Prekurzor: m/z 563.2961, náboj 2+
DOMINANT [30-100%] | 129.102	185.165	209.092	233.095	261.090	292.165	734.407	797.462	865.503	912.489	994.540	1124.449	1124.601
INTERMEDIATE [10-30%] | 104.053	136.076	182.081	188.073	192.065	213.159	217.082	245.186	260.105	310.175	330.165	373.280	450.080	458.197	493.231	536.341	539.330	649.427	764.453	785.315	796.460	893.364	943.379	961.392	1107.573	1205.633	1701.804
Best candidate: METDLYKLL (confidence 99%)
Precursor error: -1.0 ppm
Matched intensity: 38%
Observed mass: 1124.578 Da
Annotated peaks:
m/z 865.503: y7
m/z 233.095: a2
m/z 261.090: b2
m/z 994.540: y8
m/z 104.053: Imm-M
m/z 764.453: y6
m/z 136.076: Imm-Y
m/z 536.341: y4
m/z 373.280: y3
m/z 330.165: int TDL
m/z 245.186: y2
m/z 649.427: y5
m/z 493.231: int TDLY

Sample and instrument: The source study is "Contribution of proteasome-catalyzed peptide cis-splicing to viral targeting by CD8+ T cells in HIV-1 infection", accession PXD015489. Origin (species): Homo sapiens. The sample: strain: C8166; material: T cell line cells; treatment: uninfected; extract: HLA class I-bound peptides (W6/32 immunoprecipitation). The workflow contained no protease digestion step. What were the spectra measured on? Orbitrap Fusion Lumos.